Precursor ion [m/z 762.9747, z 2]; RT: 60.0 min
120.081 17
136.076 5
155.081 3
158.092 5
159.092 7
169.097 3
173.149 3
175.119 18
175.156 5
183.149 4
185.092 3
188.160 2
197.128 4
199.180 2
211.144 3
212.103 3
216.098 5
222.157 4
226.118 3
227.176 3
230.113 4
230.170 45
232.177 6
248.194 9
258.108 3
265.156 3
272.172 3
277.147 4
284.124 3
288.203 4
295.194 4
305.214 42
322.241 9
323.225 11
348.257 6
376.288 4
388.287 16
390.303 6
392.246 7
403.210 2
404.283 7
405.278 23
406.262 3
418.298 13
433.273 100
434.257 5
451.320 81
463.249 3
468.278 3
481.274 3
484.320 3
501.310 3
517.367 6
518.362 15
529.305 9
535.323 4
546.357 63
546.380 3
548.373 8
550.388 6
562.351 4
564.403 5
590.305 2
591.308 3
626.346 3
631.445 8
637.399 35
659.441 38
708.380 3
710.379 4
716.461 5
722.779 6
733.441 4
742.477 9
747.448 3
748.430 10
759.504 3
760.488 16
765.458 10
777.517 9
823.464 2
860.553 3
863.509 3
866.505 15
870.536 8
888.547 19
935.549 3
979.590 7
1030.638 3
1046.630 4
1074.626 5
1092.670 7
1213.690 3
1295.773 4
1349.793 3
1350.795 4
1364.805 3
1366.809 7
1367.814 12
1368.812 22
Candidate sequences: {"(tmtpro)-QLLTQWK(tmtpro)": "99%"}
PTMs: a TMTpro tag on the N-terminus and a TMTpro tag on K7 | Chemical formula: C59[13C]14H119N13[15N]4O17 | Precursor mass error: +1.8 ppm | Neutral mass: 1523.935 Da
Annotated peaks:
433.273 b(1)+
451.320 y(1)+
546.357 b(2)+
305.214 whole tag
659.441 b(3)+
637.399 y(2)+
405.278 a(1)+
888.547 b(5)+
760.488 b(4)+
866.505 y(4)+
518.362 a(2)+
748.430 y(3)-NH3+
765.458 y(3)+
742.477 b(4)-H2O+
631.445 a(3)+
870.536 b(5)-H2O+
979.590 y(5)+
159.092 imm. W
1092.670 y(6)+
1074.626 b(6)+
1046.630 a(6)+
230.113 internal TQ
860.553 a(5)+
212.103 internal TQ-H2O
227.176 internal LL
747.448 y(3)-H2O+
199.180 internal LL-CO

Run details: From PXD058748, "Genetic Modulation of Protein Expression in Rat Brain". The origin of the sample is Rattus norvegicus. Proteins were proteolysed with trypsin. The peptide ions were fragmented by HCD; the mass spectrometer was Orbitrap Fusion.